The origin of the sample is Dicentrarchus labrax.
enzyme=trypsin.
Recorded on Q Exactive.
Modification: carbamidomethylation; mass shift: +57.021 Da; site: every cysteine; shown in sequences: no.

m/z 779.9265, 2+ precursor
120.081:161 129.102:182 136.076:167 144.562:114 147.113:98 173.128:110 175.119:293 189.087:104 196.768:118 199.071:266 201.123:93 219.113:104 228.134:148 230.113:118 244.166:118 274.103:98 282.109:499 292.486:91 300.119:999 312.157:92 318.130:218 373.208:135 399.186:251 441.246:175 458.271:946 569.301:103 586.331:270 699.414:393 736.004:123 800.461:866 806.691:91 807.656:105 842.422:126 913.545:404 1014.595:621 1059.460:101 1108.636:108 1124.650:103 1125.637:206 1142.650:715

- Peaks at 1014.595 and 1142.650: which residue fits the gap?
  The gap amounts to 128.055; the matching residue is glutamine (Q) at residue mass 128.059.

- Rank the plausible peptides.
  DTTVQTLTLQPSVR 0.99

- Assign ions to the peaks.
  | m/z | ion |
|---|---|
| 173.128 | internal-TV-CO |
| 175.119 | y1 |
| 189.087 | a2 |
| 199.071 | b2-H2O |
| 201.123 | internal-TV |
| 228.134 | internal-VQ |
| 230.113 | internal-QT |
| 300.119 | b3-H2O |
| 318.130 | b3 |
| 399.186 | b4-H2O |
| 441.246 | y4-NH3 |
| 458.271 | y4 |
| 569.301 | y5-NH3 |
| 586.331 | y5 |
| 699.414 | y6 |
| 800.461 | y7 |
| 842.422 | b8-H2O |
| 913.545 | y8 |
| 1014.595 | y9 |
| 1124.650 | y10-H2O |
| 1142.650 | y10 |

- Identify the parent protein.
  von Willebrand factor A domain-containing protein 8 (vwa8, A0A8C4IV58), residues 805 to 818.

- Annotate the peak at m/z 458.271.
  The annotation at m/z 458.271 is y4, which stands for the last 4 residues (PSVR), charge 1+.

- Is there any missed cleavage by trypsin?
  The peptide contains none.